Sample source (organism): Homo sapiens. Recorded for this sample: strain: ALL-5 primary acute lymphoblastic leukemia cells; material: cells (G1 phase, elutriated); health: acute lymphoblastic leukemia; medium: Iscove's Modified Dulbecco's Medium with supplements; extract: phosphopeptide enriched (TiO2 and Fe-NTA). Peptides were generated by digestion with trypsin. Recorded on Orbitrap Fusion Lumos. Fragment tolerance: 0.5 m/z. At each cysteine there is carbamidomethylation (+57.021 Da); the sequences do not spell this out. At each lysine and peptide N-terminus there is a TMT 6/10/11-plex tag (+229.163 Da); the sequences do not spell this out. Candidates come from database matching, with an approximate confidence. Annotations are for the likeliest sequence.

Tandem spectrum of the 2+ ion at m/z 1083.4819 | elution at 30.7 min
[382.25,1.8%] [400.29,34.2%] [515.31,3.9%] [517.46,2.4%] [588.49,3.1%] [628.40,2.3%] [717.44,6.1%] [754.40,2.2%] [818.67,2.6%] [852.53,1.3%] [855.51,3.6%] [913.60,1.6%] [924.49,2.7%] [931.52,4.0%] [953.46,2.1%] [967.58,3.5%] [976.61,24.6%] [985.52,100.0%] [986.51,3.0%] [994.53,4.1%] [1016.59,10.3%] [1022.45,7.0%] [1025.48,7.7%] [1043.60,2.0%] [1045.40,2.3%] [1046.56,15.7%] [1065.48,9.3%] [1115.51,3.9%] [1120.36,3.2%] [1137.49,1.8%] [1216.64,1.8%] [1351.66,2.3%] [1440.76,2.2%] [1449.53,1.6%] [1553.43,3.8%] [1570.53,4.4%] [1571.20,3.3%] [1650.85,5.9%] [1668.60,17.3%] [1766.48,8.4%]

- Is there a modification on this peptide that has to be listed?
  Yes. To be listed: phosphorylation on S9 and phosphorylation on S12.

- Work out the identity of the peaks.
  382.25 = y3-H2O | 400.29 = y3 | 515.31 = y4 | 517.46 = b3 | 588.49 = b4 | 628.40 = y5 | 717.44 = b5 | 754.40 = y7-H3PO4 | 852.53 = y7 | 855.51 = y8-H3PO4 | 913.60 = b7-H2O | 931.52 = b7 | 953.46 = y8 | 1022.45 = y9-H3PO4 | 1046.56 = b8 | 1115.51 = b9-H3PO4 | 1120.36 = y9 | 1137.49 = y10-H3PO4 | 1216.64 = b10-H3PO4 | 1351.66 = y12-H3PO4 | 1440.76 = b12-H3PO4 | 1668.60 = b14-H3PO4

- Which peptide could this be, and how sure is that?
    SSLAETLDS(+79.97)TGS(+79.97)LDPQR, confident

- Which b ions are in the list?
  b3, b4, b5, b7 and b8.

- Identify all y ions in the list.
  y3, y4, y5, y7, y8 and y9.